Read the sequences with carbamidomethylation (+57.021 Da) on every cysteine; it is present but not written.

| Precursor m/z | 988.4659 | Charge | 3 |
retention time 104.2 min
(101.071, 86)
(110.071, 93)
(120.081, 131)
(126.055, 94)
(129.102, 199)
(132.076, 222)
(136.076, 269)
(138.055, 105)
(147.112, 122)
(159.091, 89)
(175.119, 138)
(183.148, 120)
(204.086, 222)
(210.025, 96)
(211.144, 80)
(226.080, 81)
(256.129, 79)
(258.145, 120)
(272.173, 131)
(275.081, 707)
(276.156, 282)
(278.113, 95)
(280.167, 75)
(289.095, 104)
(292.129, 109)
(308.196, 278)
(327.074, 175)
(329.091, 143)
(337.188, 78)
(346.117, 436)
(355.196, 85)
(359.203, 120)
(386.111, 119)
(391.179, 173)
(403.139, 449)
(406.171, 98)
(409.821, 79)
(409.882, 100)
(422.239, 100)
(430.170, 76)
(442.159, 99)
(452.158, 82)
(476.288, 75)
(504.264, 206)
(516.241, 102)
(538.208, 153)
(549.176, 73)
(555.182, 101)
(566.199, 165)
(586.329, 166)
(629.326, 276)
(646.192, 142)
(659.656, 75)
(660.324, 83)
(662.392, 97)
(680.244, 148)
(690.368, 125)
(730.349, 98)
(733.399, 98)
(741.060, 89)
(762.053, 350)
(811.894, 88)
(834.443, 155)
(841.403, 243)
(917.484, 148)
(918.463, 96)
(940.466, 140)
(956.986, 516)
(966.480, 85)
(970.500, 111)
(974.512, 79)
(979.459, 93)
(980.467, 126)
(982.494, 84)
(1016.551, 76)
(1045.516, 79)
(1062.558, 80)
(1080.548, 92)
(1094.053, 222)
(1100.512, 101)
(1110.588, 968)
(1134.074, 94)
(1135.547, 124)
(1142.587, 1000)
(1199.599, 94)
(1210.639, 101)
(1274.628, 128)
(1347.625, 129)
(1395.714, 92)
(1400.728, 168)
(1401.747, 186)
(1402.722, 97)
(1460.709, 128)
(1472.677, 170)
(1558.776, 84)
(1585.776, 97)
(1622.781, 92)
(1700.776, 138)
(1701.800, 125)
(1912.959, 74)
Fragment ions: y(1) = 175.119, y(2) = 272.173, y(3) = 359.203, y(5)²⁺ = 258.145, y(10) = 1080.548, y(12) = 1274.628, y(14)²⁺ = 730.349, y(15) = 1622.781, y(15)²⁺ = 811.894, y(18)²⁺ = 940.466, y(20)²⁺ = 1045.516, y(21)²⁺ = 1094.053, y(22)²⁺ = 1142.587, y(23)²⁺ = 1199.599, b(2) = 275.081, b(3) = 346.117, b(4) = 403.139, b(5) = 566.199, b(6) = 680.244, y(19)-NH3²⁺ = 980.467, y(22)-NH3²⁺ = 1134.074, b(3)-NH3 = 329.091, b(4)-NH3 = 386.111, b(5)-NH3 = 549.176, a(5) = 538.208, int(PAS) = 256.129, int(CAG) = 289.095, int(AGY) = 292.129, int(PPI) = 308.196, int(PASV) = 355.196, int(AGYN) = 406.171, int(NPPI) = 422.239, int(CAGY) = 452.158, int(PPIPA) = 476.288, imm(Q) = 101.071, imm(H) = 110.071, imm(F) = 120.081, imm(Y) = 136.076
Suggested sequence: NCAGYNPPIPASVYGQGHVMTFSGVSPR [99%]
Molecular formula: C130H195N37O39S2; Precursor error: -3.2 ppm; Explained intensity: 43%; Bond coverage: 16 of 27; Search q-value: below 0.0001; Observed mass: 2962.376 Da; Residues the ladder does not order: N1-C2, I9-P10, A11-V13, G15-Q16, G17-H18, V19-S23, G24-V25

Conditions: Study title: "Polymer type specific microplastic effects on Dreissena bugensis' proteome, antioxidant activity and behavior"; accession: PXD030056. The sample originates from Dreissena rostriformis bugensis. Conditions of this sample: material: digestive gland. The enzyme used for digestion was trypsin. Data acquired on Q Exactive HF-X.